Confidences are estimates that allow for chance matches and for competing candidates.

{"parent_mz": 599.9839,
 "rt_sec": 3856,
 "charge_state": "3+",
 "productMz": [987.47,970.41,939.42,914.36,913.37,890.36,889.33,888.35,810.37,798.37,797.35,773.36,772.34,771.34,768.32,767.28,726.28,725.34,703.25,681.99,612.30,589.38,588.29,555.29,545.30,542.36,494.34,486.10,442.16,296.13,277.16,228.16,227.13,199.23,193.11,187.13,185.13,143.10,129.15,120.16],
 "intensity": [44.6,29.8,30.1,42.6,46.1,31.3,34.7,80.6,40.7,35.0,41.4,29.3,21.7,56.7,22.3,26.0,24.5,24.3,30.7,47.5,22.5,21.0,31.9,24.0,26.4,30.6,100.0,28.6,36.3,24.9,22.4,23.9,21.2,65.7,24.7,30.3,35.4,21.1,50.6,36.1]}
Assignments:
588.29	y6
773.36	y8 +GQ
888.35	y9 +D
199.23	b2 +VV
442.16	b4 +D[Carbamidomethyl]A
555.29	b5 +L
612.30	b6 +G
726.28	b7 +N
797.35	b8 +A
129.15	y1-H2O
889.33	y9 isotope
Top candidate: VVD[Carbamidomethyl]ALGNAIDGQGPISSK
Assignment confidence: 50%
Also possible: [Carbamidomethyl]-VVDALGNAIDGQGPISSK (15%)
The peaks do not settle the modification site.

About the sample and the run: This sample is of Exaiptasia diaphana origin. Recorded for this sample: material: host tissue fraction (symbionts removed). The proteins were cleaved with trypsin. The instrument was Orbitrap Fusion Lumos, and the fragmentation method was HCD. Fragment tolerance: 0.5 m/z.